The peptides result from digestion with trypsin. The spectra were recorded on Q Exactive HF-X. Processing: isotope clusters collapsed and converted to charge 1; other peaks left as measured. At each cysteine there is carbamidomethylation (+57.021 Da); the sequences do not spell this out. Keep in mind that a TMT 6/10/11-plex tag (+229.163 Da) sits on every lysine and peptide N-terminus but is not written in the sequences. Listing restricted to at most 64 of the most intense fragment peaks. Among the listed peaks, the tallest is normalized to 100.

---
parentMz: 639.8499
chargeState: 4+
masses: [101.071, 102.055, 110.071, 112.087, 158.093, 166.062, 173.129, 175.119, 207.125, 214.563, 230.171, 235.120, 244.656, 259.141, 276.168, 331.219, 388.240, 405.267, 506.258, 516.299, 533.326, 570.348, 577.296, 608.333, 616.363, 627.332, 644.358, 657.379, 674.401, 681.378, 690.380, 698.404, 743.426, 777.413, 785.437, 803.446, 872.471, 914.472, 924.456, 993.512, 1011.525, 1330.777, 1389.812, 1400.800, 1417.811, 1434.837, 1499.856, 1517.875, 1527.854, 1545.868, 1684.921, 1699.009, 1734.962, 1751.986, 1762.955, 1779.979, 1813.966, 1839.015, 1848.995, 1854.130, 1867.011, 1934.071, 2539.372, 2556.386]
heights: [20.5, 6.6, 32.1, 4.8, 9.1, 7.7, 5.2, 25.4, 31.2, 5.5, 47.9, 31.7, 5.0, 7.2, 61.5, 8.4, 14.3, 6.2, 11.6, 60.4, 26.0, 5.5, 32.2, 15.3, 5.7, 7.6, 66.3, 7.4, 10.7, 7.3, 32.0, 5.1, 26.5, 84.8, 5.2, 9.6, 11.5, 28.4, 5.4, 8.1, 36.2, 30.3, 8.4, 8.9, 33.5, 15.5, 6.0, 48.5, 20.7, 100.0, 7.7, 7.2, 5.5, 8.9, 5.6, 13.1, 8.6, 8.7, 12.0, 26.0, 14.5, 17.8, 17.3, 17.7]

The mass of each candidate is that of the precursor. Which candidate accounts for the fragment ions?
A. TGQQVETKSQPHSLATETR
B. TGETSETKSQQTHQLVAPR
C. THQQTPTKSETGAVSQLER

A fits best. Looking at matched b and y ions, we get 21 for A, 4 for B and 2 for C.

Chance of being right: 99%
Peaks accounted for:
101.071: imm. Q
102.055: imm. E
110.071: imm. H
112.087: imm. R-17
158.093: y1-17
175.119: y1
207.125: internal PH-28
230.171: whole tag
235.120: internal PH
259.141: y2-17
276.168: y2
331.219: b1
388.240: b2
506.258: y4
516.299: b3
577.296: y5
616.363: a4
627.332: b4-17
644.358: b4
657.379: b8-17^2
674.401: internal TKSQ
690.380: y6
743.426: b5
777.413: y7
872.471: b6
914.472: y8
993.512: y9-18
1011.525: y9
1330.777: b8
1389.812: a9
1417.811: b9
1517.875: a10
1527.854: b10-18
1545.868: b10
1684.921: y13
1751.986: a12
1762.955: b12-17
1779.979: b12
1813.966: y14
1839.015: a13
1848.995: b13-18
1867.011: b13
2556.386: p